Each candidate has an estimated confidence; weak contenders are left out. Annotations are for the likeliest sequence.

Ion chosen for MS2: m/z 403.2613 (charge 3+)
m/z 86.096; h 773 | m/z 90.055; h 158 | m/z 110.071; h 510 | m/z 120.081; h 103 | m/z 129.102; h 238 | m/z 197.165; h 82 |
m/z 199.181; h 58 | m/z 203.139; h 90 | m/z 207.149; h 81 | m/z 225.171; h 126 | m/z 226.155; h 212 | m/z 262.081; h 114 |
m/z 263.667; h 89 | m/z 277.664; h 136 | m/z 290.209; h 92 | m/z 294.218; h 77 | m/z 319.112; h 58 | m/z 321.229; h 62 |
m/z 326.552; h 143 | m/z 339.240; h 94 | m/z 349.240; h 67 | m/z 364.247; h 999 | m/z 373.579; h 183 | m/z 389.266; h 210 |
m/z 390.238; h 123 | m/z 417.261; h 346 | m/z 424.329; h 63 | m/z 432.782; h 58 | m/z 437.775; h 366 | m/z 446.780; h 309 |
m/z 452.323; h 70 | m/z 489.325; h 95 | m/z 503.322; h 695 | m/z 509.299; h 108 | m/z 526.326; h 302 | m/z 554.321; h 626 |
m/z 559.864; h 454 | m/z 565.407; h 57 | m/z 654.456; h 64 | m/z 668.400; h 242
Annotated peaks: y1 +A at 90.055; y2 +I at 203.139; y6 at 654.456; b3 +RLF at 417.261; b4 +H at 554.321; b4++ at 277.664; b6++ +PK at 390.238; b7++ +L at 446.780; b8++ +I at 503.322; b9++ +I at 559.864; b7-H2O++ at 437.775; a3 at 389.266; a4 at 526.326; int PK at 226.155; int PKL at 339.240; int PKLI at 452.323; int PKLII at 565.407; imm L/I at 86.096; imm H at 110.071; imm F at 120.081
Peptide candidates: {"RLFHPKLIIA": 0.99}
Chemical formula: C59H98N16O11
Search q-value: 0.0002
Source protein: Serine hydroxymethyltransferase, cytosolic (SHMT1, P34896)
Protein positions: 191-200
Neutral mass: 1206.762 Da

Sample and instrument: The specimen is from Homo sapiens. The spectra come from peptides that were not subjected to protease digestion. These are HCD spectra acquired on Orbitrap Fusion.